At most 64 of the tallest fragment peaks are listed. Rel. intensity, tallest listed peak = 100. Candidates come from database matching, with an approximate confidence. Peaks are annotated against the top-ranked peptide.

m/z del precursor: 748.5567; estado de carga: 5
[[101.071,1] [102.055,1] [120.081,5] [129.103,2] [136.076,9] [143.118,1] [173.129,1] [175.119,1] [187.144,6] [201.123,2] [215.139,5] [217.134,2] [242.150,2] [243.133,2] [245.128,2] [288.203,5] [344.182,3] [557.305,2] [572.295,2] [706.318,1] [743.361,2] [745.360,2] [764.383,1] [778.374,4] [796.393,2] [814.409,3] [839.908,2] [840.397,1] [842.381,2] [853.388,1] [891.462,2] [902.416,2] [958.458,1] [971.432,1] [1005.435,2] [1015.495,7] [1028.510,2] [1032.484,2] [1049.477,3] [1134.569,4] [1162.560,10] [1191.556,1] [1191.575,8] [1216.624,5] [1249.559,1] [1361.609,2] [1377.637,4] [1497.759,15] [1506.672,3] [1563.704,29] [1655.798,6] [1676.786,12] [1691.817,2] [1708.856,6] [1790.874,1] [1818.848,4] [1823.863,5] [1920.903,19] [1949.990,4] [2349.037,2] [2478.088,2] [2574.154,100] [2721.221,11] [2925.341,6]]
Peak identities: 175.119: y1+ +R, 288.203: y2+ +L, 557.305: y5+ +PGD, 743.361: y7+ +GE, 1191.575: y11+, 1377.637: y13+ +GE, 1506.672: y14+ +E, 1563.704: y15+ +G, 1676.786: y16+ +I, 1823.863: y17+ +F, 1920.903: y18+ +P, 2925.341: y27+, 215.139: b2+ +TL, 344.182: b3+ +E, 572.295: b5+ +VE, 814.409: b7+ +IE, 1655.798: b15+, 1818.848: b16+ +Y, 958.458: b17++ +P, 1249.559: y23-H2O++, 187.144: a2+, 102.055: immonium E, 120.081: immonium F, 136.076: immonium Y
Ranking: {"TLEVEIEPGVRDGMEYPFIGEGEPHVDGEPGDLR": 0.90}
Modified residues: none | Formula: C163H248N42O57S | Intensity explained: 39% | Protein: DnaJ homolog subfamily B member 11 (DNAJB11, Q9UBS4) | Position in protein: 207-240 | Organism: Homo sapiens | Order taken from the database: T1-L2, V4-E5, I6-E7, P8-E15, G22-E23, P24-D27, G28-E29, P30-D32

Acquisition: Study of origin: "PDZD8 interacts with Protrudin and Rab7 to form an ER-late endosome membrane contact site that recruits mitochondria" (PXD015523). The origin of the sample is Homo sapiens. Conditions of this sample: strain: HCT116; material: cells; treatment: DSP crosslinking; extract: immunoprecipitation, on-bead tryptic digest. Digestion protease: trypsin. Acquired on Q Exactive Plus. The software merged each recognised isotope cluster into one peak at charge 1.